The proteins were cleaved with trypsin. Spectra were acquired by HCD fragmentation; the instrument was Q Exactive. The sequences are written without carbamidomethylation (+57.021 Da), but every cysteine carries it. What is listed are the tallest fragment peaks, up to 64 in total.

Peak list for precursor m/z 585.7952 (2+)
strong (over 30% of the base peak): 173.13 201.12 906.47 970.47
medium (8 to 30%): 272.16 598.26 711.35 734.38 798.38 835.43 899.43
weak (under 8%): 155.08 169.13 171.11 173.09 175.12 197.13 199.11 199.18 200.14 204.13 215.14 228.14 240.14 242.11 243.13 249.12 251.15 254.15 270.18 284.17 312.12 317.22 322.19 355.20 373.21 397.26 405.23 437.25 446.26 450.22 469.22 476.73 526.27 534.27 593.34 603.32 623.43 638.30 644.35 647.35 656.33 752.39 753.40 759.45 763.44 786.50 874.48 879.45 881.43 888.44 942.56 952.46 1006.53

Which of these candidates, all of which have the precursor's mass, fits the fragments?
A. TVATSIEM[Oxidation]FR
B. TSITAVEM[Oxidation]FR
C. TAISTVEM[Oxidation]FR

The answer is A. Ion types: b and y; matched: 12 for A, 4 for B and 7 for C.

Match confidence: almost certain, 99%
Identified fragments: {"155.08": "internal-AT-18", "171.11": "internal-VA", "173.09": "internal-AT", "173.13": "a2", "175.12": "y1", "201.12": "b2", "215.14": "internal-IE-28", "243.13": "internal-IE", "254.15": "b3-18", "272.16": "b3", "322.19": "y2", "355.20": "b4-18", "373.21": "b4", "405.23": "y3-64", "450.22": "y7^2", "469.22": "y3", "476.73": "y8-18^2", "526.27": "y9-18^2", "534.27": "y4-64", "598.26": "y4", "647.35": "y5-64", "711.35": "y5", "734.38": "y6-64", "798.38": "y6", "835.43": "y7-64", "881.43": "y7-18", "899.43": "y7", "906.47": "y8-64", "952.46": "y8-18", "970.47": "y8"}